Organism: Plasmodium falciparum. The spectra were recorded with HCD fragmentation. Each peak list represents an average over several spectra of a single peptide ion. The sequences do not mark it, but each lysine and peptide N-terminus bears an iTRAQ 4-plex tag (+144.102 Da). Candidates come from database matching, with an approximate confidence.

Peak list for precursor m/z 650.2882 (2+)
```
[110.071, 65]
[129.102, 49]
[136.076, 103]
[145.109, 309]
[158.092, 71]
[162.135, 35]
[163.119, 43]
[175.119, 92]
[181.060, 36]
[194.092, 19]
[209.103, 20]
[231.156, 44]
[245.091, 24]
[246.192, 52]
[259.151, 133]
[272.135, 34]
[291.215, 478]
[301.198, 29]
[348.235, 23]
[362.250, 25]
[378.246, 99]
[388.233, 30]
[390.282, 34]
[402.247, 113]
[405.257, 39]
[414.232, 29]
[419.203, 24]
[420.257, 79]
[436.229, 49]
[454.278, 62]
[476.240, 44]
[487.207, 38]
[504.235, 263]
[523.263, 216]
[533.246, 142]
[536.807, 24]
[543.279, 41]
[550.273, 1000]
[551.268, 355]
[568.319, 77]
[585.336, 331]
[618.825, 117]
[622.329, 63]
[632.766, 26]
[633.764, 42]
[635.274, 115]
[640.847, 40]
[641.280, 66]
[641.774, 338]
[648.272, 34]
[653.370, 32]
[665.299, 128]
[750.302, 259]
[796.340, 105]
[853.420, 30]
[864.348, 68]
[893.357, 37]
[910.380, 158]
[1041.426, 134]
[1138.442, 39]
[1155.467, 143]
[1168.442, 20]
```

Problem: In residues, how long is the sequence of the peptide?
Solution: The peptide is 9 residues long.

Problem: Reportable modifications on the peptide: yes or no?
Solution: Negative.

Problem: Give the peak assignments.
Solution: 175.119 is y1 +R | 436.229 is y3 +FN | 550.273 is y4 +N | 665.299 is y5 +D | 796.340 is y6 +M | 910.380 is y7 +N | 1041.426 is y8 +M | 259.151 is b1 +N | 504.235 is b3 +MN | 635.274 is b4 +M | 750.302 is b5 +D | 864.348 is b6 +N | 158.092 is y1-NH3 | 272.135 is y2-NH3 | 419.203 is y3-NH3 | 533.246 is y4-NH3 | 648.272 is y5-NH3 | 893.357 is y7-NH3 | 487.207 is b3-NH3 | 231.156 is a1 | 476.240 is a3 | 641.280 is p-H2O++ | 641.774 is p-NH3++ | 145.109 is intact tag | 551.268 is y4 13C

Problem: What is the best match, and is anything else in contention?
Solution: NMNMDNFNR
Reliability: 99%

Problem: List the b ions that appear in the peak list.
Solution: b1, b3, b4, b5 and b6.